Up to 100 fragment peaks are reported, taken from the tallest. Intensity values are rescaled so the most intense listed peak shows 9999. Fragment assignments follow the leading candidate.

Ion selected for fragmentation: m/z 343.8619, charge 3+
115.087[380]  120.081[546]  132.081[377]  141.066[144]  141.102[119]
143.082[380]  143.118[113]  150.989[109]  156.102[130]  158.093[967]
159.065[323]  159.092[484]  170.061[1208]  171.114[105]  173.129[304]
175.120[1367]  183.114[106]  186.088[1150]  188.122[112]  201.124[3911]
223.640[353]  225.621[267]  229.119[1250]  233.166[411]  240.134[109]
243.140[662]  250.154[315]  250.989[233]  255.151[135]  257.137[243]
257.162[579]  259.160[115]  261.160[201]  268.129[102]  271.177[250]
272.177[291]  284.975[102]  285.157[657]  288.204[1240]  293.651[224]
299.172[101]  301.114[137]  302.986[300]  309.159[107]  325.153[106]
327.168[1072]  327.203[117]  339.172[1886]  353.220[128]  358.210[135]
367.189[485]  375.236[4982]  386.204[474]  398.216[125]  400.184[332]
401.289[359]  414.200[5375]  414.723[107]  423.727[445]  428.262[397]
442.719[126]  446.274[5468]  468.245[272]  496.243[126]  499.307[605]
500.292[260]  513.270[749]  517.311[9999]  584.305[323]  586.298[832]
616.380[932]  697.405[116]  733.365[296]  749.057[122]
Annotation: y1+ at 175.120; y2+ at 288.204; y3+ at 375.236; y3++ at 188.122; y4+ at 446.274; y4++ at 223.640; y5+ at 517.311; y5++ at 259.160; y6+ at 616.380; b2+ at 229.119; b4+ at 414.200; b5+ at 513.270; b6+ at 584.305; y1-NH3+ at 158.093; y2-NH3+ at 271.177; y3-NH3+ at 358.210; y4-H2O+ at 428.262; y5-H2O++ at 250.154; b3-H2O+ at 325.153; b5-NH3+ at 496.243; a2+ at 201.124; a4+ at 386.204; internal-AA-CO at 115.087; internal-AA at 143.082; internal-AV-CO at 143.118; internal-AV at 171.114; internal-NA at 186.088; internal-NAV at 285.157; internal-INA at 299.172
Rank 1: DINAVAASLR
Certainty: high, 99%
Modifications: none | Molecular formula: C43H76N14O15 | Error: +2.3 ppm | Bond coverage: 7 of 9 | From protein: eIF5-mimic protein 2 (BZW1, Q7L1Q6) | Location: 198-207 | Species: Homo sapiens | Measured neutral mass: 1028.564 Da | Order taken from the database: D1-I2, N3-A4

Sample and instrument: The origin of the sample is Homo sapiens. Protease for the digest: trypsin. For these spectra the fragmentation method was HCD.